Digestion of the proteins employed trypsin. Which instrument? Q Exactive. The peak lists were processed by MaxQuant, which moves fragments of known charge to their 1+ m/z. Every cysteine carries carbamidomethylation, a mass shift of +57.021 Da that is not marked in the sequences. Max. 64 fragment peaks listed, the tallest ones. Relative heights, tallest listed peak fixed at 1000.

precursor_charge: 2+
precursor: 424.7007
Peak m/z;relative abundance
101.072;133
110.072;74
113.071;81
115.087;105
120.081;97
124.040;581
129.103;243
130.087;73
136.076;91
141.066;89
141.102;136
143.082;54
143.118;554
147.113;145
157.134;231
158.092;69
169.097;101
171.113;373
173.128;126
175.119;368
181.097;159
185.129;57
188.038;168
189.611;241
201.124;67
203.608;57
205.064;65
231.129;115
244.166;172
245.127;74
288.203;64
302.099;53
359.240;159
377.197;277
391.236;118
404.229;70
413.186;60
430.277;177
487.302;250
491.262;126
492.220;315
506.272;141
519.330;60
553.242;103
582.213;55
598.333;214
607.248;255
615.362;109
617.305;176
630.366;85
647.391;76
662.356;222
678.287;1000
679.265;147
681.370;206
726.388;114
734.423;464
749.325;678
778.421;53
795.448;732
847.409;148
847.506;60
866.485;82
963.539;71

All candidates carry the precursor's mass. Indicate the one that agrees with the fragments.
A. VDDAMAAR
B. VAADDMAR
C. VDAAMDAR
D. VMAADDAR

VAADDMAR, choice B.

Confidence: 99%
What each peak is: 143.118 -> a2; 158.092 -> y1-17; 171.113 -> b2; 175.119 -> y1; 302.099 -> int. ADD; 377.197 -> y3; 492.220 -> y4; 607.248 -> y5; 678.287 -> y6; 749.325 -> y7